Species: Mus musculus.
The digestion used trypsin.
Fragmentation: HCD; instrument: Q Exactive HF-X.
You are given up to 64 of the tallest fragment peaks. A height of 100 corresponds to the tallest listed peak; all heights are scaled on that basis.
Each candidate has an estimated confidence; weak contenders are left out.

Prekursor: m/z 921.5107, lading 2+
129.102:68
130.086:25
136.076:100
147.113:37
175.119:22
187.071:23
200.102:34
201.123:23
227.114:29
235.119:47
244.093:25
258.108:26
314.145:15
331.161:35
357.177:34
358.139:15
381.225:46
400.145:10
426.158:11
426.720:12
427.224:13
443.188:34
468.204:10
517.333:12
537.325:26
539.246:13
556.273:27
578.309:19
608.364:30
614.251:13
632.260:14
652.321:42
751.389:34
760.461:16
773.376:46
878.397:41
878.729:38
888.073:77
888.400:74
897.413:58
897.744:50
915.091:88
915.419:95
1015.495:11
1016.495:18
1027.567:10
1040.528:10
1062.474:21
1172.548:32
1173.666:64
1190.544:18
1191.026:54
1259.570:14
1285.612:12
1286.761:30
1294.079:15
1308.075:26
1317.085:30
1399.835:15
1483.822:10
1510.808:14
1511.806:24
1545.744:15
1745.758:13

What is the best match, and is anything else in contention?
AQNELIWNIKDELKK
Probability correct: 99%
Not ruled out: none

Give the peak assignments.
{"129.102": "y1-H2O", "130.086": "y1-NH3", "147.113": "y1", "200.102": "b2", "314.145": "b3", "426.158": "b4-NH3", "443.188": "b4", "517.333": "y4", "539.246": "b5-NH3", "556.273": "b5", "652.321": "b6-NH3", "760.461": "y6", "1173.666": "y9", "1286.761": "y10", "1399.835": "y11"}

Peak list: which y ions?
y1, y4, y6, y9, y10 and y11.